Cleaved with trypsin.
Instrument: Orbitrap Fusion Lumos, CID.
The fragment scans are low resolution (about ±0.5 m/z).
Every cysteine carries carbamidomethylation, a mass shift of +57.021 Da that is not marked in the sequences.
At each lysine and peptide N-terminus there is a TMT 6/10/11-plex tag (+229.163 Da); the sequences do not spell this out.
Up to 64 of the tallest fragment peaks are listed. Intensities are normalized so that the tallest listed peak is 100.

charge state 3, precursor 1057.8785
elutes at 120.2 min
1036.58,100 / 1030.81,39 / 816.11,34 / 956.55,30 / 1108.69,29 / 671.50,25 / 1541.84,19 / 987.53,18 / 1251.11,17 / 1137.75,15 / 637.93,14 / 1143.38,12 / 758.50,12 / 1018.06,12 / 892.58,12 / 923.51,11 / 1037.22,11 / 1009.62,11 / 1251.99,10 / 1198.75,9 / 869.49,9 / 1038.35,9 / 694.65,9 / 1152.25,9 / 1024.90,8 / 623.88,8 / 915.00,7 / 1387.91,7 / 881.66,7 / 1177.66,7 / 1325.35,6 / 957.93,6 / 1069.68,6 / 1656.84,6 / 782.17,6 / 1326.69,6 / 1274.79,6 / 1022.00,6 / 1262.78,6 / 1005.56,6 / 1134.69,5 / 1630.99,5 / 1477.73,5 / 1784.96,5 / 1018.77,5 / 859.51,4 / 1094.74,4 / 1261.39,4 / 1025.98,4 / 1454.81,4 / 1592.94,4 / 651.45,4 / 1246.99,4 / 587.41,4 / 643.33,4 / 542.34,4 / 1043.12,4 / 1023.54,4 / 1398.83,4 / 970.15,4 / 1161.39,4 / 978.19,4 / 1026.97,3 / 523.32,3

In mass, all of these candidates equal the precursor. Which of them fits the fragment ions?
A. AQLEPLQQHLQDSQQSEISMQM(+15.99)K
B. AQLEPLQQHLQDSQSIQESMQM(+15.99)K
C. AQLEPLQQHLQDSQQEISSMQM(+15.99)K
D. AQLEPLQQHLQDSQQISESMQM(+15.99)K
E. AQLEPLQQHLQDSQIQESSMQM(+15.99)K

Candidate C. Matched b and y fragment ions: 33 for A, 31 for B, 35 for C, 32 for D and 32 for E.

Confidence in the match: 98%
Peak identities: 523.32 y2 | 542.34 b3 | 637.93 b9²⁺ | 651.45 y3 | 671.50 b4 | 694.65 b10²⁺ | 758.50 b11²⁺ | 816.11 b12²⁺ | 859.51 b13²⁺ | 869.49 y5 | 881.66 b6 | 923.51 b14²⁺ | 956.55 y6 | 987.53 b15²⁺ | 1009.62 b7 | 1018.06 y15²⁺ | 1043.12 b16-H2O²⁺ | 1069.68 y7 | 1108.69 b17²⁺ | 1137.75 b8 | 1143.38 b18-H2O²⁺ | 1152.25 b18²⁺ | 1198.75 y8 | 1251.11 y19²⁺ | 1261.39 b20²⁺ | 1274.79 b9 | 1325.35 b21²⁺ | 1326.69 y9 | 1387.91 b10 | 1398.83 b22²⁺ | 1454.81 y10 | 1541.84 y11 | 1630.99 b12 | 1656.84 y12 | 1784.96 y13